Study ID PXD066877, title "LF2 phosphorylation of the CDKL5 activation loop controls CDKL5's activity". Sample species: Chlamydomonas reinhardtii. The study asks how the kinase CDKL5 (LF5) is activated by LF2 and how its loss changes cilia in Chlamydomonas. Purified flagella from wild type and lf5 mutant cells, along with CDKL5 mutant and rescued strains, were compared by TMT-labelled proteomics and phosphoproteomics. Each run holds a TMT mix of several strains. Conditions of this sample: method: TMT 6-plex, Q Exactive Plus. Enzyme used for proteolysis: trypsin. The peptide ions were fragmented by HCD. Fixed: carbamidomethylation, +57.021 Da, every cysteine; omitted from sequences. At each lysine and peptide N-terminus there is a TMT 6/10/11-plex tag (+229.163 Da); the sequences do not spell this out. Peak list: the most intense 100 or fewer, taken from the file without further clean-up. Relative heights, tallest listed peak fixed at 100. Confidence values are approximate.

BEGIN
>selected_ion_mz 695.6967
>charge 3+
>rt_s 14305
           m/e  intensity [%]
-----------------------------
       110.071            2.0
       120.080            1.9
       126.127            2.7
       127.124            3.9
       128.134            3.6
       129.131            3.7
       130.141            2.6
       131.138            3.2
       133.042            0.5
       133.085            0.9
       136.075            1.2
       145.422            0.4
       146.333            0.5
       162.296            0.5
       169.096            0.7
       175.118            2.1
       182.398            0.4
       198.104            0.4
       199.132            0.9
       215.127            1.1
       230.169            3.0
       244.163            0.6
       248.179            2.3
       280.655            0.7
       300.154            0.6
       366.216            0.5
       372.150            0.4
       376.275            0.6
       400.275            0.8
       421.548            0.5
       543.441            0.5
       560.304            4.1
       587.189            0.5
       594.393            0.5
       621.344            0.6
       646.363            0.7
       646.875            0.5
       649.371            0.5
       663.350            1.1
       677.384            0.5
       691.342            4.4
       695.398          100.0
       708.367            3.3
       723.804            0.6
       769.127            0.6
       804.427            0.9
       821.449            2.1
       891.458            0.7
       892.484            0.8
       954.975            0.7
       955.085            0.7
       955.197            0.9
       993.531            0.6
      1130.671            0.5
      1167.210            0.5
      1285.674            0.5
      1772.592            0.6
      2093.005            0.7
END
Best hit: AVCMISNSTAIGEIFSR
Conf.: 99%
Calculated mass: 2084.0597 Da
Mass error: +4.1 ppm
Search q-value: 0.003
Assigned peaks:
m/z 175.118: y1
m/z 708.367: y6
m/z 821.449: y7
m/z 892.484: y8
m/z 993.531: y9
m/z 400.275: b2
m/z 560.304: b3
m/z 691.342: b4
m/z 804.427: b5
m/z 891.458: b6
m/z 663.350: a4
m/z 300.154: int IGE
m/z 120.080: imm. F
m/z 133.042: imm. C(cam)
m/z 230.169: cleaved tag
m/z 126.127: reporter ion
m/z 127.124: reporter ion
m/z 128.134: reporter ion
m/z 129.131: reporter ion
m/z 130.141: reporter ion
m/z 131.138: reporter ion